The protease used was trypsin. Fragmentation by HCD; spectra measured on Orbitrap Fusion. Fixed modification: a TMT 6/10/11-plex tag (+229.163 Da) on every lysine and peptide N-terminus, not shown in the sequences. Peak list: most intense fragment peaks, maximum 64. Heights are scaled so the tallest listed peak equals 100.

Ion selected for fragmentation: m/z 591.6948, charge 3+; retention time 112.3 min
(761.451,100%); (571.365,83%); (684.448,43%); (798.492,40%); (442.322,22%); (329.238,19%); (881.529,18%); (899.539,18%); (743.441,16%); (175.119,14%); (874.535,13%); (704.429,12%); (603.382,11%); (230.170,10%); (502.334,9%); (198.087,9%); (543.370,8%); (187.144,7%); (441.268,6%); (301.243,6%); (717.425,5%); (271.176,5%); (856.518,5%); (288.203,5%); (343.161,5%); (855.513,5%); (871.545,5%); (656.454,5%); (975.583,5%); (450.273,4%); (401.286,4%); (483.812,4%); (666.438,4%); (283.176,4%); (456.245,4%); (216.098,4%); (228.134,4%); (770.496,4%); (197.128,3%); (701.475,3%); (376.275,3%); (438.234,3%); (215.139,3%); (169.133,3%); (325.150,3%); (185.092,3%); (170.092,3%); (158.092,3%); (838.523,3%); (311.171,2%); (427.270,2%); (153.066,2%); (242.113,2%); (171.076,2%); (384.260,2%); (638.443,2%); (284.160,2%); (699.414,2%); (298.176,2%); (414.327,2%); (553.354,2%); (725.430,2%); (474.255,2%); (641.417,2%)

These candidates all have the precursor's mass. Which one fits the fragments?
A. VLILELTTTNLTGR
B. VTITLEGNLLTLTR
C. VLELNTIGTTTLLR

Result: C, VLELNTIGTTTLLR. b and y ions matched in the spectrum: 3 for A, 4 for B and 15 for C.

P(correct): 0.99
Identified fragments: {"175.119": "y1", "288.203": "y2", "401.286": "y3", "502.334": "y4", "603.382": "y5", "704.429": "y6", "761.451": "y7", "874.535": "y8", "975.583": "y9", "329.238": "b1", "442.322": "b2", "571.365": "b3", "684.448": "b4", "798.492": "b5", "899.539": "b6", "158.092": "y1-17", "271.176": "y2-17", "384.260": "y3-17", "743.441": "y7-18", "856.518": "y8-18", "553.354": "b3-18", "666.438": "b4-18", "881.529": "b6-18", "301.243": "a1", "414.327": "a2", "543.370": "a3", "656.454": "a4", "770.496": "a5", "871.545": "a6", "187.144": "internal TI-28", "197.128": "internal TI-18", "198.087": "internal NT-18", "215.139": "internal TI", "216.098": "internal NT", "228.134": "internal LN", "230.170": "intact tag"}